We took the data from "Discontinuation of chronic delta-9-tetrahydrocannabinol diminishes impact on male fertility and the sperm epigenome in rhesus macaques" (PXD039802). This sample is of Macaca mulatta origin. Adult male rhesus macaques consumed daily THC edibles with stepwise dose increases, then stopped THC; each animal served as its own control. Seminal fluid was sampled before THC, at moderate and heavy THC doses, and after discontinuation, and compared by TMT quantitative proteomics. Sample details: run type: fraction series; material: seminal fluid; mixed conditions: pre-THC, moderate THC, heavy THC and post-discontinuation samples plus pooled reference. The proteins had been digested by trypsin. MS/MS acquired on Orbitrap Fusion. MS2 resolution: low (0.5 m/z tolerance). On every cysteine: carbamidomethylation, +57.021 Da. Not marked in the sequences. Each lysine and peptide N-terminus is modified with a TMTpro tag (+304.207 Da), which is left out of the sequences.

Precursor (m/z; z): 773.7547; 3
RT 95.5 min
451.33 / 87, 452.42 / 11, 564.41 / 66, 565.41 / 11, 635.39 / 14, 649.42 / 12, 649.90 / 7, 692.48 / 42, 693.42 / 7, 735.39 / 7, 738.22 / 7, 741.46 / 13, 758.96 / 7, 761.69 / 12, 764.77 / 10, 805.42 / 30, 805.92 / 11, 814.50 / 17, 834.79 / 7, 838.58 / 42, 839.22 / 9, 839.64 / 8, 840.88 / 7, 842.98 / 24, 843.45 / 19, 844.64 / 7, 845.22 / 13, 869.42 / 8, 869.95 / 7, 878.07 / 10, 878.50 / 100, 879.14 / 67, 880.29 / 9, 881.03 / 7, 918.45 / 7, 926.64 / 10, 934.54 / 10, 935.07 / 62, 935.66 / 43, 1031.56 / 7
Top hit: LADSFPTNFGDSAGALK (90%)
Modified residues: only the fixed ones; Elemental formula: C92[13C]14H165N21[15N]4O32; Monoisotopic mass: 2318.2404 Da; Mass error: +0.8 ppm; Explained intensity: 65%; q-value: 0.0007
Identified fragments:
451.33 / 87 <y1>, 452.42 / 11 <y1+i>, 564.41 / 66 <y2>, 565.41 / 11 <y2+i>, 635.39 / 14 <y3>, 649.42 / 12 <b9(2+)>, 649.90 / 7 <unknown>, 692.48 / 42 <y4>, 693.42 / 7 <y4+i>, 735.39 / 7 <b11(2+)>, 738.22 / 7 <unknown>, 741.46 / 13 <y12(2+)>, 758.96 / 7 <unknown>, 761.69 / 12 <unknown>, 764.77 / 10 <unknown>, 805.42 / 30 <b13-18(2+)>, 805.92 / 11 <unknown>, 814.50 / 17 <b13(2+)>, 834.79 / 7 <unknown>, 838.58 / 42 <b5>, 839.22 / 9 <unknown>, 839.64 / 8 <unknown>, 840.88 / 7 <unknown>, 842.98 / 24 <b14(2+)>, 843.45 / 19 <unknown>, 844.64 / 7 <unknown>, 845.22 / 13 <unknown>, 869.42 / 8 <b15-18(2+)>, 869.95 / 7 <unknown>, 878.07 / 10 <unknown>, 878.50 / 100 <b15(2+)>, 879.14 / 67 <unknown>, 880.29 / 9 <unknown>, 881.03 / 7 <unknown>, 918.45 / 7 <unknown>, 926.64 / 10 <unknown>, 934.54 / 10 <unknown>, 935.07 / 62 <b16(2+)>, 935.66 / 43 <unknown>, 1031.56 / 7 <unknown>